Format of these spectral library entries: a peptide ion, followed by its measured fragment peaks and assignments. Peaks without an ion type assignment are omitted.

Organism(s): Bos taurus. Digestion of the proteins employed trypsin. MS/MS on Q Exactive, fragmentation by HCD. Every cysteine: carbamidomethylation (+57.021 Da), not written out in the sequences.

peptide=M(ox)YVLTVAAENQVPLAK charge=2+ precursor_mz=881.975
147.113 <22%> [y1] 218.151 <10%> [y2] 242.152 <13%> [int(VAA)]
283.112 <18%> [a2] 311.106 <30%> [b2] 346.176 <11%> [b3-CH4SO]
410.176 <80%> [b3] 428.287 <100%> [y4] 606.301 <8%> [b5-H2O]
705.363 <8%> [b6-H2O] 969.535 <21%> [y9] 1040.576 <53%> [y10]
1139.644 <14%> [y11] 1240.693 <28%> [y12] 1353.769 <16%> [y13]
1354.776 <20%> [y13 iso1]
Match probability: 99%

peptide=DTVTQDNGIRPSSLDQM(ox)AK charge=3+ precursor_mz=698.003
147.112 <7%> [y1] 189.087 <23%> [a2] 199.071 <20%> [b2-H2O]
201.123 <10%> [y2-NH3] 217.082 <31%> [b2] 218.149 <9%> [y2]
230.113 <5%> [int(TQ)] 244.093 <3%> [int(QD)] 298.139 <35%> [b3-H2O]
316.149 <6%> [b3] 399.192 <3%> [b4-H2O] 417.195 <8%> [b4]
429.248 <4%> [y4-CH4SO] 475.230 <3%> [y4-H2O] 476.218 <3%> [y4-NH3]
493.242 <7%> [y4] 574.788 <11%> [y10 2+] 659.843 <7%> [y12 2+]
684.863 <6%> [y13-CH4SO 2+] 686.329 <4%> [b13 2+] 691.998 <7%> [precursor-H2O 3+]
716.864 <19%> [y13 2+] 742.375 <9%> [y14-CH4SO 2+] 742.875 <10%> [b14 2+]
774.377 <37%> [y14 2+] 806.403 <10%> [y15-CH4SO 2+] 829.898 <14%> [y15-NH3 2+]
830.394 <21%> [y15-NH3 2+ iso1] 838.406 <32%> [y15 2+] 856.932 <35%> [y16-CH4SO 2+]
879.929 <6%> [y16-H2O 2+] 880.415 <10%> [y16-NH3 2+] 888.930 <100%> [y16 2+]
929.460 <4%> [y17-H2O 2+] 992.464 <9%> [y9] 1284.615 <4%> [b12]
Match probability: 99%

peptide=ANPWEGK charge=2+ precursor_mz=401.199
147.113 <61%> [y1] 158.092 <9%> [a2] 159.091 <6%> [imm W]
169.061 <43%> [b2-NH3] 186.087 <39%> [b2] 187.108 <7%> [y2-NH3]
204.134 <16%> [y2] 308.658 <55%> [y5 2+] 315.166 <22%> [y3-H2O]
333.180 <25%> [y3] 519.259 <26%> [y4] 598.298 <6%> [y5-H2O]
616.309 <100%> [y5]
Match probability: 99%

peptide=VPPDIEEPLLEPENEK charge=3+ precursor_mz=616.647
147.113 <58%> [y1] 169.133 <17%> [a2] 197.128 <19%> [b2]
258.144 <15%> [y2-H2O] 276.155 <18%> [y2] 308.651 <24%> [y5 2+]
390.196 <20%> [y3] 651.331 <18%> [b6] 727.321 <27%> [y6-H2O]
745.342 <40%> [y6] 780.377 <100%> [b7] 858.423 <71%> [y7]
953.484 <53%> [y8-H2O] 971.500 <15%> [y8] 990.511 <64%> [b9]
Match probability: 99%